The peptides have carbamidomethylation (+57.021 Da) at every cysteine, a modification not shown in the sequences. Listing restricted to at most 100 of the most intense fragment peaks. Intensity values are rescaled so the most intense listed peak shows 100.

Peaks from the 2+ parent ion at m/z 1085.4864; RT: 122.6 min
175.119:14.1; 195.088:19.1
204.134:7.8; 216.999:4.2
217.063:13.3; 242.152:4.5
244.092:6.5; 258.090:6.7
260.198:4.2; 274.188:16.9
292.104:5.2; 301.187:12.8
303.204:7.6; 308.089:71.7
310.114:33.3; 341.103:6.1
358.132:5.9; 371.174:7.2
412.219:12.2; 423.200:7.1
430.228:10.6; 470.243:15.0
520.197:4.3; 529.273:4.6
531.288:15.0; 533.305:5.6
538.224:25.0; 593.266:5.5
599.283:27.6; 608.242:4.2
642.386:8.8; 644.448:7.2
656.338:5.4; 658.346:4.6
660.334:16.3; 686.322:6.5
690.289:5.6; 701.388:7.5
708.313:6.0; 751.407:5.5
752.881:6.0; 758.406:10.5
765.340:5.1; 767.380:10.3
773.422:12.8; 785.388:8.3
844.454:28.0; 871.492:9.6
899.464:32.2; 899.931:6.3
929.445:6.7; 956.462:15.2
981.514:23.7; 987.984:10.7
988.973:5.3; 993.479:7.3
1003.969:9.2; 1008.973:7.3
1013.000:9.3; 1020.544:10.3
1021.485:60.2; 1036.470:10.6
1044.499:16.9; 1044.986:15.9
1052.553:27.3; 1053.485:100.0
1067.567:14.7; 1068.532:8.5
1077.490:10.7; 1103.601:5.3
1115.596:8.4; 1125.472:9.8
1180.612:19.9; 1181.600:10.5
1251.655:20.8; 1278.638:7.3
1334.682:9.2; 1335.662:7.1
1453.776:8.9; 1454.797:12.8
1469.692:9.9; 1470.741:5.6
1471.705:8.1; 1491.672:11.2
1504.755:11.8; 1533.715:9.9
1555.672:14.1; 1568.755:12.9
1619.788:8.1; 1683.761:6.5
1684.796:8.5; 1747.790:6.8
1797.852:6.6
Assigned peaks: 1053.485 prec-CH4SO++ | 310.114 b3+ | 844.454 y7+ | 1052.553 y9+ | 538.224 b5+ | 981.514 y8+ | 1251.655 y11+ | 1180.612 y10+ | 195.088 b2+ | 274.188 y2+ | 660.334 y5+ | 531.288 y4+ | 175.119 y1+ | 1568.755 y14-CH4SO+ | 773.422 y6+ | 1125.472 b11-CH4SO+ | 1334.682 y12-CH4SO+ | 423.200 b4+ | 1747.790 y15+ | 690.289 b13-H2O++ | 292.104 b3-H2O+
Best match: GHDIDSM(+15.99)M(+15.99)AQAHALEQEVR
ID confidence: very high
Precursor error: +0.2 ppm
Intensity explained: 36%
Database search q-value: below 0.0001
Organism: Danio rerio
Neutral mass: 2168.958 Da
Residues whose order the peaks leave open: G1-H2, S6-M8, Q16-E17

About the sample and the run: Derived from Danio rerio. Sample conditions: material: whole brain homogenate. The protease here was trypsin. Acquisition instrument: Q Exactive.